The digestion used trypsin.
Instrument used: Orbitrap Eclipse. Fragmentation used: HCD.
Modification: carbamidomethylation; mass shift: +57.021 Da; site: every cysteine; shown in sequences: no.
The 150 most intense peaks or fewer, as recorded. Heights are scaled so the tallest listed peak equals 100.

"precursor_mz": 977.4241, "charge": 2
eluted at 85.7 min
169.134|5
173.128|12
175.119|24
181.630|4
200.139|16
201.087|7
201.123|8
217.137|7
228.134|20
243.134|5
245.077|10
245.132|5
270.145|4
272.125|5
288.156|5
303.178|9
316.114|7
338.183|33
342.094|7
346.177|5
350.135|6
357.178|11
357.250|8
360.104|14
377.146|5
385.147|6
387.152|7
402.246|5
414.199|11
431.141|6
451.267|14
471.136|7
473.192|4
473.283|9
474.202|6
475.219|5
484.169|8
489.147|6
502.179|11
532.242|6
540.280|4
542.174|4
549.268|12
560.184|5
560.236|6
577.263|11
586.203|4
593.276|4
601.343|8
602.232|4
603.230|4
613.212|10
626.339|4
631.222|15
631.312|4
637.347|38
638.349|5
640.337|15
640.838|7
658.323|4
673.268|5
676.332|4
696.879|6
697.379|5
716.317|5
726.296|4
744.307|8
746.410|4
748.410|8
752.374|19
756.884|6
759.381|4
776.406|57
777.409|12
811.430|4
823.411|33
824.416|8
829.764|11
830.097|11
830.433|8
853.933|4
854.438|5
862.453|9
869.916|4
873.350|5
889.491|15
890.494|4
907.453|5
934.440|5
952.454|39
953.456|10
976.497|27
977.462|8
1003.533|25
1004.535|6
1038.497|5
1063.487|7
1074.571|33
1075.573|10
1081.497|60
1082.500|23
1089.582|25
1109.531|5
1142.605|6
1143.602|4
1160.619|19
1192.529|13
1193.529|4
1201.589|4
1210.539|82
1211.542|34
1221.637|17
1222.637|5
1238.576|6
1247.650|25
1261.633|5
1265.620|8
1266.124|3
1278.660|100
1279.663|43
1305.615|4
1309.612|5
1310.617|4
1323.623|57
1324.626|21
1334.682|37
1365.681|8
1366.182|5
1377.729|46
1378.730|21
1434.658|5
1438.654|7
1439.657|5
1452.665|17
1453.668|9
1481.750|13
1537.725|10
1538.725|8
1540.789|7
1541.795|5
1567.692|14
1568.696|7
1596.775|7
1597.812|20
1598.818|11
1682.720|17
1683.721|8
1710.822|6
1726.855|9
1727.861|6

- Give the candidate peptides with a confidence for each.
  {"AAEDDELEEEADWIYR": "99%"}

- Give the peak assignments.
  y1 at 175.119, y2 at 338.183, y3 at 451.267, y4 at 637.347, y5 at 752.374, y6 at 823.411, y7 at 952.454, y8 at 1081.497, y9 at 1210.539, y10 at 1323.623, y11 at 1452.665, y12 at 1567.692, y13 at 1682.720, b3 at 272.125, b4 at 387.152, b5 at 502.179, b6 at 631.222, b7 at 744.307, b8 at 873.350, y7-H2O at 934.440, y8-H2O at 1063.487, y8-H2O(2+) at 532.242, y9-H2O at 1192.529, y10-H2O at 1305.615, y11-H2O at 1434.658, b5-H2O at 484.169, b6-H2O at 613.212, b7-H2O at 726.296, a6 at 603.230, internal AED at 316.114, internal EDD-H2O at 342.094, internal EDD at 360.104, internal AEDD at 431.141, internal DDEL at 473.192, internal EDDE at 489.147, y4 isotope at 638.349, y6 isotope at 824.416, y7 isotope at 953.456, y8 isotope at 1082.500, y9-H2O isotope at 1193.529, y9 isotope at 1211.542, y10 isotope at 1324.626, y11 isotope at 1453.668, y12 isotope at 1568.696, y13 isotope at 1683.721
Probably mixed in: LMNDFSSALNNFQAVQR [z=2] - b2 at 245.132, y2 at 303.178, y3 at 402.246, y4 at 473.283, b4 at 474.202, y5 at 601.343, y6 at 748.410, y7 at 862.453, y8 at 976.497, y9 at 1089.582, y10 at 1160.619, y11 at 1247.650, y12 at 1334.682, y13 at 1481.750, y14 at 1596.775, y15 at 1710.822